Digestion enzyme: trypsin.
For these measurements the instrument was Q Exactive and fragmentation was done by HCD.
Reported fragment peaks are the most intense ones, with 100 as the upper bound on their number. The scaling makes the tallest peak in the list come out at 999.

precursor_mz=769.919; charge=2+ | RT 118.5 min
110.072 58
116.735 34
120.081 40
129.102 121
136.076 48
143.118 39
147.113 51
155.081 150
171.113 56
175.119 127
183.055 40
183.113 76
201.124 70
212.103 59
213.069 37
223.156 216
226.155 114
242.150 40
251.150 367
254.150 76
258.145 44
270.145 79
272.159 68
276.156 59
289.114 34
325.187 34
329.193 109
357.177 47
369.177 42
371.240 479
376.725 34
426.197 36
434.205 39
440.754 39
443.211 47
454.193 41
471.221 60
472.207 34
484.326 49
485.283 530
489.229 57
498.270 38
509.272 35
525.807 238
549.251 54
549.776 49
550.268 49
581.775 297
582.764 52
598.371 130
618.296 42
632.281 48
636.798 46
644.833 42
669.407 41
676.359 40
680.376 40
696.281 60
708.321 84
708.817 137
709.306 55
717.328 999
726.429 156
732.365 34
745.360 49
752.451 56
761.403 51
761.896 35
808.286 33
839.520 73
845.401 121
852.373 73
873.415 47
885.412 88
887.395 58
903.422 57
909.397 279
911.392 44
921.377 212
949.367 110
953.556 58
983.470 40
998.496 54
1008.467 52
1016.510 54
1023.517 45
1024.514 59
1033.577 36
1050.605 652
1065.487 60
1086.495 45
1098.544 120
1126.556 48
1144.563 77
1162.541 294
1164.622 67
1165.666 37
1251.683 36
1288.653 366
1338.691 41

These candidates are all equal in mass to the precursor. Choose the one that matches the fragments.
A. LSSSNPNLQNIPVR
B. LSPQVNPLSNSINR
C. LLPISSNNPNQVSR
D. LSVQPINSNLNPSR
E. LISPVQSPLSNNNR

Pick A, LSSSNPNLQNIPVR.

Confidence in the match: high
Fragment matches: 1050.605 y9, 371.240 y3, 525.807 y9++, 726.429 y6, 598.371 y5, 175.119 y1, 270.145 b3-H2O, 183.113 b2-H2O, 839.520 y7, 201.124 b2, 471.221 b5-H2O, 953.556 y8, 489.229 b5, 761.403 p-NH3++, 484.326 y4, 357.177 b4-H2O, 680.376 internal PNLQNI, 1033.577 y9-NH3, 1251.683 y11, 289.114 internal SSN, 472.207 b5-NH3, 325.187 internal PNL
Looks chimeric with: LGTPSAAM[+15.9949]TGIQPGVGGVM[+15.9949]TGDEK (3+), giving 147.113 y1, 171.113 b2, 272.159 b3, 276.156 y2, 549.251 y5, 745.360 b8, 852.373 y8, 903.422 b10, 909.397 y9, 1008.467 y10, 1016.510 b11, 1065.487 y11, 1144.563 b12, 1162.541 y12